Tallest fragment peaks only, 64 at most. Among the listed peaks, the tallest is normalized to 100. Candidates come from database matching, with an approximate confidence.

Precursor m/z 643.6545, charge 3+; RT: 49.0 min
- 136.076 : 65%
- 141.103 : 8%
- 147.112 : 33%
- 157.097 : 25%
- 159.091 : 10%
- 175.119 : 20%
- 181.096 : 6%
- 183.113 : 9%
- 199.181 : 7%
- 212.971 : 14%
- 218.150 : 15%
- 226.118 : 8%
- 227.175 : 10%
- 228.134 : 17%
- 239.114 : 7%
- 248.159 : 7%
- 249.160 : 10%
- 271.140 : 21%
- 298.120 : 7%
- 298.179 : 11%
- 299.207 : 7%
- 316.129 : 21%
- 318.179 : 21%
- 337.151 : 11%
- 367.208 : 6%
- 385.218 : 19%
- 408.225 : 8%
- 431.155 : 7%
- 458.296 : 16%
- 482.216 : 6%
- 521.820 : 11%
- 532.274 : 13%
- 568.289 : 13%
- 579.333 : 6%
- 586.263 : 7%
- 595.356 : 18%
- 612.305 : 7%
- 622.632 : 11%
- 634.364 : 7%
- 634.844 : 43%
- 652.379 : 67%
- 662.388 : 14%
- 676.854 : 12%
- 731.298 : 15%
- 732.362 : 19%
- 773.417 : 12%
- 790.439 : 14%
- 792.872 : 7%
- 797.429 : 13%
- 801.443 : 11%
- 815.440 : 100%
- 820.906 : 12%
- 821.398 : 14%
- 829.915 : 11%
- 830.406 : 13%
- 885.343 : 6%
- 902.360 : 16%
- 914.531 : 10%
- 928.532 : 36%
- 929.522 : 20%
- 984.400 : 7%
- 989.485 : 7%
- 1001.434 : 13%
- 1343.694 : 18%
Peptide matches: {"VGNPW(+31.99)DSNVLYGPLHTK": 0.90}
Modifications: dioxidation on W5
Explained intensity: 60%
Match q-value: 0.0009
Protein match: Alpha-aminoadipic semialdehyde dehydrogenase (ALDH7A1, Q2KJC9)
Location: 359-375
Order not shown by the fragments: V1-G2, P4-W5, D6-N8, P13-L14
Labelled peaks: [(136.076, "Y immonium"), (147.112, "y1"), (157.097, "b2"), (159.091, "W immonium"), (239.114, "int HT"), (248.159, "y2"), (271.140, "b3"), (298.179, "y5^2"), (316.129, "int PW(+31.99)"), (318.179, "y6-NH3^2"), (367.208, "y3-H2O"), (385.218, "y3"), (408.225, "y7^2"), (431.155, "int PW(+31.99)D"), (586.263, "b5"), (595.356, "y5"), (634.364, "y6-H2O"), (652.379, "y6"), (731.298, "int PW(+31.99)DSNV"), (797.429, "y7-H2O"), (815.440, "y7"), (820.906, "y14-H2O^2"), (821.398, "y14-NH3^2"), (829.915, "y14^2"), (885.343, "b8-NH3"), (902.360, "b8"), (928.532, "y8"), (984.400, "b9-NH3"), (1001.434, "b9"), (1343.694, "y12")]

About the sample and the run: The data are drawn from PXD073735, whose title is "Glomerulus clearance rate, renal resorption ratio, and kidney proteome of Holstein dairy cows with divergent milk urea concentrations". The sample analysed here came from Bos taurus. Recorded for this sample: strain: German Holstein; material: kidney cortex and medulla; medium: total mixed ration, 15% crude protein. For digestion, trypsin was used. Tandem mass spectra were obtained on Q Exactive HF.